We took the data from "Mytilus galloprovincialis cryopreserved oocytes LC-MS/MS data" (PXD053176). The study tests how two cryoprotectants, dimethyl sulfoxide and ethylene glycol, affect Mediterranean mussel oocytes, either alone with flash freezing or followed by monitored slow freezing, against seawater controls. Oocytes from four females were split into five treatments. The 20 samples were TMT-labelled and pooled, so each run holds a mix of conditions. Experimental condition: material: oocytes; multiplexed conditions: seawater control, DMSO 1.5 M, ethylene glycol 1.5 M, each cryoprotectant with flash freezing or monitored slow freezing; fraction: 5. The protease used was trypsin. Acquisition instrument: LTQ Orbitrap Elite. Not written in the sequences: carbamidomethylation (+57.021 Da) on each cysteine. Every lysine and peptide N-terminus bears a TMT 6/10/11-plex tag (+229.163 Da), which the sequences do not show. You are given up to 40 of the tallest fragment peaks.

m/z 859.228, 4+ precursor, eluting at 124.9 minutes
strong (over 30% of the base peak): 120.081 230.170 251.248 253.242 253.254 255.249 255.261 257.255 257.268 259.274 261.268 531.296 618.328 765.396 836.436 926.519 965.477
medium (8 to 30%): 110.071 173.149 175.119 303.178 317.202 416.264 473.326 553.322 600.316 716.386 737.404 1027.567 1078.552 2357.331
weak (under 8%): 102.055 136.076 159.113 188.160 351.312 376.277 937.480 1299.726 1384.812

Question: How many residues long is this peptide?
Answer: Length: 23 residues.

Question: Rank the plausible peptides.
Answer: SVDSFAEIEEQEKVKTPLYHIQR
P(correct): 99%
Other candidates: none

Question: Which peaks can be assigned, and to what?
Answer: 230.170 is whole tag | 965.477 is b7 | 618.328 is b4 | 926.519 is y7 | 531.296 is b3 | 765.396 is b5 | 836.436 is b6 | 120.081 is imm(F) | 110.071 is imm(H) | 175.119 is y1 | 737.404 is a5 | 1027.567 is y8 | 317.202 is b1 | 553.322 is y4 | 600.316 is b4-H2O | 416.264 is b2 | 716.386 is y5 | 303.178 is y2 | 1078.552 is b8 | 937.480 is a7 | 1299.726 is y17^2 | 1384.812 is y9 | 102.055 is imm(E) | 136.076 is imm(Y)

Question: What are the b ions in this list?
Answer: b1, b2, b3, b4, b5, b6, b7 and b8.

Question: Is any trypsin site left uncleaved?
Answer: It contains 2, located after K13 and K15.